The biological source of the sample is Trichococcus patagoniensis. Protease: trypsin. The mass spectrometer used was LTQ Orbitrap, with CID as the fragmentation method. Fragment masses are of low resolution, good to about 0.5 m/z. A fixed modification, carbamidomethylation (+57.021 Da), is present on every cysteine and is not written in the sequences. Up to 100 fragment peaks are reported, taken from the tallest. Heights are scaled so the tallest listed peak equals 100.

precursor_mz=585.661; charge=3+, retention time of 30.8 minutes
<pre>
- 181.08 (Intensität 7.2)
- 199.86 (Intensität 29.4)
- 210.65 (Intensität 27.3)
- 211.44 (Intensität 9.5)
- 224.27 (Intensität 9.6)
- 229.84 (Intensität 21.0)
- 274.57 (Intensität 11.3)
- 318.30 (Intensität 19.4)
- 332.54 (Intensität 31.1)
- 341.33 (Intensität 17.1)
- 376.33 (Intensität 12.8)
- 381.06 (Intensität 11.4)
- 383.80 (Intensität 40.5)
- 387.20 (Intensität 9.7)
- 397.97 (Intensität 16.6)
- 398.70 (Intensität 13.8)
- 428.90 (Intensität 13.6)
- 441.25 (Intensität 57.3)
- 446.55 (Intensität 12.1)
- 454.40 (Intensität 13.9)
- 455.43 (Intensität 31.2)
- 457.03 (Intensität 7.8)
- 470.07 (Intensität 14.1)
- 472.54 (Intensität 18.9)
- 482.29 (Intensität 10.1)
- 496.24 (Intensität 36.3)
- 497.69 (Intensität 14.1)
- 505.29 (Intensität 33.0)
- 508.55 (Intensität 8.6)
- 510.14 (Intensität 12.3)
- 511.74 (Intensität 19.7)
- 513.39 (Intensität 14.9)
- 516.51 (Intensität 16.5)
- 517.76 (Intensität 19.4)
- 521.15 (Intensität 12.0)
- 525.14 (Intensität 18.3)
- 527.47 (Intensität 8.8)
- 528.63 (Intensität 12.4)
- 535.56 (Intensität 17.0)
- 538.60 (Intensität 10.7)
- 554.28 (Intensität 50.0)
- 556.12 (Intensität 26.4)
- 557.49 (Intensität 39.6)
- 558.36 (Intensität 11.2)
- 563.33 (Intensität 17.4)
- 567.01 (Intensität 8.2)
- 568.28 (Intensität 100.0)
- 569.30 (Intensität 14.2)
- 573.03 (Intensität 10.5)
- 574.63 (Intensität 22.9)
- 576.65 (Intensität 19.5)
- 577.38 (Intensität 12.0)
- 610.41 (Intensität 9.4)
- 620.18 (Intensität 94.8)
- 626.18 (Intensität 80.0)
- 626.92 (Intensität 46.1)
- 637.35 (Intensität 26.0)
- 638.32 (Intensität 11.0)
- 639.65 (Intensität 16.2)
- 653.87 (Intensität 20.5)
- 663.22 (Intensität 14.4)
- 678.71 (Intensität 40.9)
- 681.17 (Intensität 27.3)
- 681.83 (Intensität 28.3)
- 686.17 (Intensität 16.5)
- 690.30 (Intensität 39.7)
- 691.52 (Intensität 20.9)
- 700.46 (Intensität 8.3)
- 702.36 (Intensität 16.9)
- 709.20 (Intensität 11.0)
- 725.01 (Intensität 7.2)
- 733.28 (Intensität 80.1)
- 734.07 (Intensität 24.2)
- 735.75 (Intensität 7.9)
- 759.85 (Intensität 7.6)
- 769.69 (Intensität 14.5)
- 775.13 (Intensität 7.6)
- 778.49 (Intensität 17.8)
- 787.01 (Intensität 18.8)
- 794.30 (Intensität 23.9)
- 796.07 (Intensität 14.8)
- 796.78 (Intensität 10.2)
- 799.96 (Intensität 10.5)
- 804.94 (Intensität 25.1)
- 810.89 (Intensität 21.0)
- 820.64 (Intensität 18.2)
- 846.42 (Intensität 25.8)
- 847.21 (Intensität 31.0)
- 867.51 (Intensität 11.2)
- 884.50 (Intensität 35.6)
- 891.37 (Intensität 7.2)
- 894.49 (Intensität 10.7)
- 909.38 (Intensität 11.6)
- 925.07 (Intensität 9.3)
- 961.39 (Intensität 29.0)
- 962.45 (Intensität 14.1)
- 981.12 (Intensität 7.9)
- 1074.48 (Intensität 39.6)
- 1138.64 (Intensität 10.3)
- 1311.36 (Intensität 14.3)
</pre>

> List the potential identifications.
RLPDKAIDLIDESAAK, 99%

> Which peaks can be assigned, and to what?
505.29: y5; 620.18: y6; 733.28: y7; 846.42: y8; 961.39: y9; 1074.48: y10; 637.35: y12 2+; 496.24: y14 3+; 799.96: y15 2+; 341.33: b6 2+; 909.38: b8; 455.43: b8 2+; 511.74: b9 2+; 568.28: b10 2+; 626.18: b11 2+; 690.30: b12 2+; 804.94: b15 2+; 891.37: b8-H2O; 725.01: b13-H2O 2+; 962.45: y9 isotope

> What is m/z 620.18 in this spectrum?
m/z: 620.18 | Ion: y6 | Description: the last 6 residues (DESAAK), charge 1+

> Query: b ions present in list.
b6, b8, b9, b10, b11, b12 and b15.